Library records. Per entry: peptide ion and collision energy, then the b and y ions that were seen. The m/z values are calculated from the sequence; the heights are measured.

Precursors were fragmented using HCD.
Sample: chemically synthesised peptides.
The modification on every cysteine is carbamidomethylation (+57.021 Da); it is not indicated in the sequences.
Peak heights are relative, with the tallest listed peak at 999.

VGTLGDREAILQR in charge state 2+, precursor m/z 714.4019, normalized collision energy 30
175.12	779	y1
258.14	200	b3
303.18	130	y2
416.26	140	y3
443.27	999	y7^2+
500.78	80	y8^2+
543.28	60	b6
600.38	160	y5
699.38	90	b7
729.43	160	y6
828.42	100	b8
899.46	130	b9
1012.54	210	b10
1125.63	250	b11
1253.68	420	b12
1271.71	70	y11

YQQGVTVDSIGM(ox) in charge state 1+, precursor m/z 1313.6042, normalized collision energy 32
223.07	629	y2
292.13	999	b2
336.16	230	y3
420.19	529	b3
477.21	619	b4
576.28	470	b5
677.33	340	b6
776.39	180	b7
891.42	290	b8
978.45	180	b9

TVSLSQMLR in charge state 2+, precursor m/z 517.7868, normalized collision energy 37
175.12	270	y1
201.12	270	b2
288.16	60	b3
288.20	30	y2
419.24	50	y3
634.33	300	y5
747.42	120	y6
834.45	999	y7
933.52	10	y8

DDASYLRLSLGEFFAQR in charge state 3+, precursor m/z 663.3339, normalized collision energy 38
175.12	370	y1
231.06	999	b2
302.10	260	b3
303.18	110	y2
374.21	390	y3
389.13	50	b4
411.19	20	b7^2+
521.28	519	y4
662.36	160	y11^2+
668.35	500	y5
718.90	330	y12^2+
797.39	140	y6
800.44	529	y13^2+
821.38	100	b7
843.95	889	y14^2+
854.42	649	y7
879.47	500	y15^2+
934.46	20	b8
967.50	150	y8
1021.49	110	b9
1054.53	190	y9
1134.58	40	b10
1167.62	170	y10
1191.60	50	b11
1320.64	70	b12

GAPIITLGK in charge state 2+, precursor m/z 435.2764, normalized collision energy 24
129.07	30	b2
204.13	10	y2
371.25	999	y7^2+
418.27	30	y4
531.35	150	y5
644.43	60	y6
741.49	100	y7

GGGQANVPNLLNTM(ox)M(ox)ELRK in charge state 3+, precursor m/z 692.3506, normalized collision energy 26
115.05	10	b2
172.07	30	b3
300.13	80	b4
371.17	70	b5
485.21	20	b6
584.28	90	b7
640.84	20	y10^2+
681.33	20	b8
697.86	10	y11^2+
746.39	999	y12^2+
795.92	190	y13^2+
852.94	330	y14^2+
888.46	360	y15^2+
940.46	10	y7
1054.50	20	y8
1167.59	20	y9

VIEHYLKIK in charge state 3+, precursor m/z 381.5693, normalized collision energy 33
147.11	849	y1
213.16	70	b2
240.13	20	b4^2+
260.20	500	y2
332.72	10	y5^2+
388.29	380	y3
401.25	999	y6^2+
465.77	220	y7^2+
479.26	30	b4
501.38	450	y4
522.32	210	y8^2+
642.32	30	b5
664.44	789	y5
801.50	280	y6
930.54	90	y7